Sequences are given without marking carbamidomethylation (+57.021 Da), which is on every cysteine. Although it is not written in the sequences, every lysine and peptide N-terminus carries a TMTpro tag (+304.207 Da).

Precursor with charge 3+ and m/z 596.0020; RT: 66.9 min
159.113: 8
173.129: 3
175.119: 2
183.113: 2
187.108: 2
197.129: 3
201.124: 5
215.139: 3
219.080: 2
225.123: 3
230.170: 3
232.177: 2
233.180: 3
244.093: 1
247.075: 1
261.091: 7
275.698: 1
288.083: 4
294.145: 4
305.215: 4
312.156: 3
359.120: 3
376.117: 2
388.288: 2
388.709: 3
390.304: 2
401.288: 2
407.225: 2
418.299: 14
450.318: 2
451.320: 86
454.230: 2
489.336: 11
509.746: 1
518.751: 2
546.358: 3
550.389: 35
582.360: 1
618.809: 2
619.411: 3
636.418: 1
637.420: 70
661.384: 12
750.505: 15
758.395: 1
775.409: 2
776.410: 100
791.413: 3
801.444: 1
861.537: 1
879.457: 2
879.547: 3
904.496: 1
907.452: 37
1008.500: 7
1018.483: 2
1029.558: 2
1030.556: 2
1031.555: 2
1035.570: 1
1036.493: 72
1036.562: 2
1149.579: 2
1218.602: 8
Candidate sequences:
  LAGDDMEISVK: 0.99
Mods: only the fixed ones; Chemical formula: C65[13C]14H134N14[15N]4O25S; Theoretical neutral mass: 1784.9839 Da; Error: +0.1 ppm; Bonds covered: 10 of 10; Species: Mus musculus; Neutral mass: 1784.984 Da
Matched peaks: 451.320 = y1, 550.389 = y2, 275.698 = y2^2+, 637.420 = y3, 750.505 = y4, 879.547 = y5, 418.299 = b1, 489.336 = b2, 546.358 = b3, 661.384 = b4, 776.410 = b5, 907.452 = b6, 1036.493 = b7, 1149.579 = b8, 619.411 = y3-H2O, 861.537 = y5-H2O, 758.395 = b5-H2O, 1018.483 = b7-H2O, 1218.602 = b9-H2O, 390.304 = a1, 879.457 = a6, 1008.500 = a7, 159.113 = SV-CO internal, 173.129 = IS-CO internal, 183.113 = IS-H2O internal, 187.108 = SV internal, 201.124 = IS internal, 219.080 = DM-CO internal, 244.093 = AGD internal, 247.075 = DM internal, 261.091 = ME internal, 288.083 = GDD internal, 359.120 = AGDD internal, 376.117 = DME internal, 305.215 = intact tag

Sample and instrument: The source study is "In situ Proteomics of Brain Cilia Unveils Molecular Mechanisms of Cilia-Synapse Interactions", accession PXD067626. The sample originates from Mus musculus. Conditions of this sample: extract: streptavidin-enriched biotinylated proteins; fraction: fraction 4. Digested with trypsin. MS/MS fragmentation: HCD.